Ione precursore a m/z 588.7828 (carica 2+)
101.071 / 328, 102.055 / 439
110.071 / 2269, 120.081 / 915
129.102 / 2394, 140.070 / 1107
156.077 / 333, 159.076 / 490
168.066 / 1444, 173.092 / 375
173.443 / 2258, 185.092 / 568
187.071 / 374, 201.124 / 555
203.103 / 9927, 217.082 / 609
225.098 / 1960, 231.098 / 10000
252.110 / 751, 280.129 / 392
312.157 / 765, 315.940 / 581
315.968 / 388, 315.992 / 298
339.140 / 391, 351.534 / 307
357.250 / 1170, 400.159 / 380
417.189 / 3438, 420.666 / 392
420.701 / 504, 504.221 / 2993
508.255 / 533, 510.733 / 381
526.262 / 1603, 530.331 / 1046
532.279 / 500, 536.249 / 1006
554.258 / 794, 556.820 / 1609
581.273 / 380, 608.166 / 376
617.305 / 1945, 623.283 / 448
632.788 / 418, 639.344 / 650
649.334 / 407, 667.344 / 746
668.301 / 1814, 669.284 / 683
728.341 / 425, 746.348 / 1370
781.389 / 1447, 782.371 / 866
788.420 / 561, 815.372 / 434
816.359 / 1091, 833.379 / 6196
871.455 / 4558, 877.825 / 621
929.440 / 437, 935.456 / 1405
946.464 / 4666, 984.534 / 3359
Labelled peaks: 280.129 y2 +NF; 417.189 y3 +H; 504.221 y4 +S; 617.305 y5 +L; 746.348 y6 +E; 833.379 y7 +S; 946.464 y8 +I; 231.098 b2 +TE; 400.159 y3-NH3; 728.341 y6-H2O; 815.372 y7-H2O; 816.359 y7-NH3; 929.440 y8-NH3; 203.103 a2; 201.124 internal IS; 217.082 internal SE; 225.098 internal SH; 252.110 internal HN; 339.140 internal SHN; 102.055 immonium E; 110.071 immonium H; 120.081 immonium F
Putative peptide: TEISELSHNF
Certainty: high, 99%
Alternative assignments: n/a
Share of listed intensity explained: 56%; Species: Homo sapiens; Neutral mass: 1175.551 Da; Residues whose order the peaks leave open: T1-E2, N9-F10

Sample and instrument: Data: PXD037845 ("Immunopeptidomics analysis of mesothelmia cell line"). The sample was prepared from Homo sapiens. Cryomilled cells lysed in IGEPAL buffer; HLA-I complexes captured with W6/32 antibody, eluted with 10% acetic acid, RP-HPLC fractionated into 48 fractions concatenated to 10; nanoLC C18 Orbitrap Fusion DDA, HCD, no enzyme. The peptides went into the measurement without being digested by a protease. MS used: Orbitrap Fusion.